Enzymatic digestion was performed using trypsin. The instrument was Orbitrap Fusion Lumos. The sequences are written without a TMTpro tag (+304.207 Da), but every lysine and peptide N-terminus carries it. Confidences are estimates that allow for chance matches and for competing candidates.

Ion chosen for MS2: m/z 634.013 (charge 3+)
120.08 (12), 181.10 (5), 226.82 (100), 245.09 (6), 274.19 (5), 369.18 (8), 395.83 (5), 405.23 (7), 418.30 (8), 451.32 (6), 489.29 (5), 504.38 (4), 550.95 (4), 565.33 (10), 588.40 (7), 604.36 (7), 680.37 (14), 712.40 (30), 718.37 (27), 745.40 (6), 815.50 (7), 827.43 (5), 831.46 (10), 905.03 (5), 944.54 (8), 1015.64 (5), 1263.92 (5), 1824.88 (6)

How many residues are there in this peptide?
A total of 13 residues.

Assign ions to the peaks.
274.19 y2, 718.37 y6, 831.46 y7, 944.54 y8, 418.30 b1, 565.33 b2, 712.40 b3, 120.08 immonium F

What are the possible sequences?
IM[+15.9949]FPM[+15.9949]IISVEEVR
Match probability: 0.99
Also possible: nothing close

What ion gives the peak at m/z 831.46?
The ion at m/z 831.46 is y7, corresponding to the last 7 residues (ISVEEVR), charge 1+.